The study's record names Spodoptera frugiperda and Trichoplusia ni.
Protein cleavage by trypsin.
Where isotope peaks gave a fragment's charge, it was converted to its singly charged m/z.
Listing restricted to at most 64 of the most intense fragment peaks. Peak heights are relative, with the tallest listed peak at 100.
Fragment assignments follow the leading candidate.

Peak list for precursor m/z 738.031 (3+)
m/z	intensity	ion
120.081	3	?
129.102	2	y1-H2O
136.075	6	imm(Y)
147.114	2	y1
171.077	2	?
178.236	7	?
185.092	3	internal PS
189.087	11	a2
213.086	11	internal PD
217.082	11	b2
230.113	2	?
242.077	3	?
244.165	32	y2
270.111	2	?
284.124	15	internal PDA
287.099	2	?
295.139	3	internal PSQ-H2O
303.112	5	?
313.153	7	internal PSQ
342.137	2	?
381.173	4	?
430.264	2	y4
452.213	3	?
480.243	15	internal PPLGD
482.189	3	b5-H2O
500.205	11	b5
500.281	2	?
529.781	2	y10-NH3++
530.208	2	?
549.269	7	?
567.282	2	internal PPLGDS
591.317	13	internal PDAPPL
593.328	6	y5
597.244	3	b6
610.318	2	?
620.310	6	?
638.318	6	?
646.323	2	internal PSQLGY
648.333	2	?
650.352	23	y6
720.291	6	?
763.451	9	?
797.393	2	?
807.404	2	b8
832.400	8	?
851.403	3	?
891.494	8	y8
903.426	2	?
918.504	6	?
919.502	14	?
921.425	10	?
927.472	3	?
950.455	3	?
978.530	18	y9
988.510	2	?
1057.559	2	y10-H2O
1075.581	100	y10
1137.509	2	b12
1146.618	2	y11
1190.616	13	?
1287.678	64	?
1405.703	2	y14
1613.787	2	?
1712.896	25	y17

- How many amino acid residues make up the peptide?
  Residue count: 22.

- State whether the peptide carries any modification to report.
  No, nothing to report.

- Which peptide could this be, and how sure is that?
  SEPDAPPLGDSAPSQLGYSVPK
Confidence: firm

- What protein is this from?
  Catenin delta-2 isoform X1 (LOC113498308, A0A7E5W0M3, Trichoplusia ni), residues 602 to 623.